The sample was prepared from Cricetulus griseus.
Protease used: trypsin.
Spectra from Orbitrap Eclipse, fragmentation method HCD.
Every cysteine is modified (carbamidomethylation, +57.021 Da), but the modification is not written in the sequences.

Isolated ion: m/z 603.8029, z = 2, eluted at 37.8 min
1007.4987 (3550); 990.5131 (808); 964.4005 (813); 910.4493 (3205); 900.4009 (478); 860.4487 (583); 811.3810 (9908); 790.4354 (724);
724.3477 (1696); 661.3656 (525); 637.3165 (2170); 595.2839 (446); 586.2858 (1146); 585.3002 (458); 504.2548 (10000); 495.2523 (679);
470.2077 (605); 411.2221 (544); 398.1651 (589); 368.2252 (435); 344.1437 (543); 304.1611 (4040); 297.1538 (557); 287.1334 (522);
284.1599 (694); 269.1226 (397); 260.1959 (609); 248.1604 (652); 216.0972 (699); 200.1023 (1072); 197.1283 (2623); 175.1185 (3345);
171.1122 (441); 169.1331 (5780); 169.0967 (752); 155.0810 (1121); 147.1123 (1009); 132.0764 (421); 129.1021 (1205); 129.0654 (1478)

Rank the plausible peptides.
1) AGAPVSSPEYTK (99%)

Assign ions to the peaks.
147.11 = y1, 248.16 = y2, 411.22 = y3, 637.32 = y5, 724.35 = y6, 811.38 = y7, 910.45 = y8, 1007.50 = y9, 504.25 = y9^2, 129.07 = b2, 200.10 = b3, 297.15 = b4, 129.10 = y1-H2O, 495.25 = y9-H2O^2, 595.28 = prec-NH3^2, 169.10 = internal-AP, 169.13 = internal-PV-CO, 197.13 = internal-PV, 284.16 = internal-PVS

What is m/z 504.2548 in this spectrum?
The peak at m/z 504.2548 belongs to y9^2, i.e. the last 9 residues (PVSSPEYTK), charge 2+.

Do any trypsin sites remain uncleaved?
Missed sites: 0.

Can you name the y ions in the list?
y1, y2, y3, y5, y6, y7, y8 and y9.

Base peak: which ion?
Assignment for m/z 504.2548: y9^2, i.e. the last 9 residues (PVSSPEYTK), charge 2+.